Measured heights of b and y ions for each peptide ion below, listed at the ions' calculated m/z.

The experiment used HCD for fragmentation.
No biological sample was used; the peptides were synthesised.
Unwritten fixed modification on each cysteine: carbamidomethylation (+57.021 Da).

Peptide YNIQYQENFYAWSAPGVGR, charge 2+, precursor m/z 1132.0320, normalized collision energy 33
175.119 6 y1
232.140 20 y2
278.114 72 b2
331.209 2 y3
388.230 6 y4
391.198 19 b3
485.283 100 y5
519.256 11 b4
556.320 27 y6
643.352 47 y7
682.320 8 b5
810.378 3 b6
829.432 36 y8
900.469 34 y9
1063.532 31 y10
1200.532 3 b9
1210.600 13 y11
1324.643 19 y12
1453.686 16 y13
1581.745 10 y14
1744.808 6 y15

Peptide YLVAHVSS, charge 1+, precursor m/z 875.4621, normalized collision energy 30
277.155 22 b2
376.223 21 b3
429.209 43 y4
447.260 11 b4
500.246 21 y5
584.319 100 b5
599.315 7 y6
683.388 78 b6
770.420 17 b7

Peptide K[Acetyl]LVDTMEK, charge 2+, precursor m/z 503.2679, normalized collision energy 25
147.113 8 y1
276.155 5 y2
284.197 41 b2
383.265 13 b3
407.196 3 y3
498.292 6 b4
508.244 13 y4
599.340 2 b5
623.271 28 y5
722.339 100 y6
730.380 1 b6
835.423 20 y7
859.423 2 b7

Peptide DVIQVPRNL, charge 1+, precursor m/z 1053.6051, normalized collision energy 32
215.103 14 b2
246.145 2 y2
328.187 27 b3
456.245 41 b4
499.299 43 y4
555.314 14 b5
598.367 10 y5
726.426 6 y6
808.468 19 b7
839.510 6 y7
922.510 12 b8
938.578 100 y8

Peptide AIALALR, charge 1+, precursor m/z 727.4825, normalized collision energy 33
175.119 64 y1
185.128 37 b2
256.166 100 b3
288.203 8 y2
359.240 5 y3
369.250 43 b4
440.287 51 b5
472.324 6 y4

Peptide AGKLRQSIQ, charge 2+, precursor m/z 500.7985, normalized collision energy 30
147.076 100 y1
257.161 8 b3
260.160 9 y2
371.222 23 b7++
427.764 41 b8++
436.769 31 y7++
465.280 34 y8++
631.352 19 y5
741.437 18 b7
744.436 31 y6
854.521 83 b8

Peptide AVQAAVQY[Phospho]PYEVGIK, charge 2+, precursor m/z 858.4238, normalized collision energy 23
147.113 5 y1
171.113 10 b2
260.197 1 y2
299.171 49 b3
317.218 22 y3
370.208 51 b4
416.287 12 y4
441.246 82 b5
540.314 54 b6
545.329 3 y5
588.770 10 y9++
638.305 7 y10++
668.373 13 b7
673.823 4 y11++
709.342 8 y12++
773.371 50 y13++
805.445 52 y7
822.905 4 y14++
911.402 25 b8
1048.475 66 y8
1176.534 47 y9
1275.602 100 y10
1300.561 3 b11
1346.639 53 y11
1399.629 7 b12
1417.676 33 y12
1569.735 2 b14

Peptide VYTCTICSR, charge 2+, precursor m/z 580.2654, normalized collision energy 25
175.119 2 y1
262.151 4 y2
263.139 37 b2
364.187 12 b3
398.676 5 y6++
422.182 15 y3
449.199 42 y7++
524.217 1 b4
530.731 18 y8++
535.266 13 y4
636.313 31 y5
796.344 35 y6
897.392 100 y7
898.380 30 b7
1060.455 8 y8

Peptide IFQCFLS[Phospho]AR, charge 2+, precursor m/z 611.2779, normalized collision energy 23
175.119 18 y1
246.156 13 y2
261.160 74 b2
389.218 55 b3
413.154 48 y3
481.202 100 y7++
549.249 18 b4
554.736 67 y8++
673.307 30 y5
696.317 10 b5
809.401 14 b6
833.338 76 y6
961.396 25 y7
1108.465 10 y8